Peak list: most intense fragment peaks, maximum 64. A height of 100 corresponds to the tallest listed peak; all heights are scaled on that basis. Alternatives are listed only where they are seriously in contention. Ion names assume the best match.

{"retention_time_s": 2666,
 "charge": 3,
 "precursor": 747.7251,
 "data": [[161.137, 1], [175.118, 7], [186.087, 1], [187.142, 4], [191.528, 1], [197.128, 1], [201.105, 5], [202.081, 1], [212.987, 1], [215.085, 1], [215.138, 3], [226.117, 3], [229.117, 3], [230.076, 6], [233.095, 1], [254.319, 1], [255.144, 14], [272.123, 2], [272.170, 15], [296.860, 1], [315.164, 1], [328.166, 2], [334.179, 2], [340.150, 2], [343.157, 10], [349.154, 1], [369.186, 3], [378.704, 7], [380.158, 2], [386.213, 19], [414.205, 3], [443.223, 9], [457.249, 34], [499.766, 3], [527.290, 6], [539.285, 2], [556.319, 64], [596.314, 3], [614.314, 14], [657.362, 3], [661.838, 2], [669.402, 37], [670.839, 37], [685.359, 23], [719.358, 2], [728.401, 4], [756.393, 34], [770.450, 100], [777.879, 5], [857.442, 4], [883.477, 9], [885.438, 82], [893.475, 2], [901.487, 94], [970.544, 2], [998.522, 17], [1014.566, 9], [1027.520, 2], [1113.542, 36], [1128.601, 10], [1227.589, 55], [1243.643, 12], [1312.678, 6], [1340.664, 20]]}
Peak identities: {"175.118": "y1", "272.170": "y2", "386.213": "y3", "457.249": "y4", "556.319": "y5", "669.402": "y6", "770.450": "y7", "901.487": "y8", "1014.566": "y9", "1128.601": "y10", "1243.643": "y11", "414.205": "b4", "527.290": "b5", "614.314": "b6", "685.359": "b7", "756.393": "b8", "378.704": "b8^2", "885.438": "b9", "443.223": "b9^2", "998.522": "b10", "499.766": "b10^2", "1113.542": "b11", "1227.589": "b12", "1340.664": "b13", "670.839": "b13^2", "255.144": "y2-17", "369.186": "y3-17", "539.285": "y5-17", "883.477": "y8-18", "596.314": "b6-18", "334.179": "b7-18^2", "661.838": "b13-18^2", "777.879": "b15-18^2", "657.362": "a7", "728.401": "a8", "857.442": "a9", "1312.678": "a13", "186.087": "int(AN)", "187.142": "int(TI-28)", "197.128": "int(TI-18)", "202.081": "int(DN-28)", "215.085": "int(MT-18)", "215.138": "int(TI)", "229.117": "int(ID)", "230.076": "int(DN)", "233.095": "int(MT)", "272.123": "int(AAE)", "343.157": "int(IDN)"}
Best candidate: RAGELSAAEIDNLMTIVANPR [99%]
Molecular formula: C94H161N29O32S
Theoretical neutral mass: 2240.1583 Da
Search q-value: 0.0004
Residues whose order the peaks leave open: R1-E4

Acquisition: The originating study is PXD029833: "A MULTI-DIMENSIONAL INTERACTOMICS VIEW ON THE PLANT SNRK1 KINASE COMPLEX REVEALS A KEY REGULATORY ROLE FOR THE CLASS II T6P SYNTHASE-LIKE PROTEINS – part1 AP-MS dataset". The specimen is from Arabidopsis thaliana. Digestion was done with trypsin.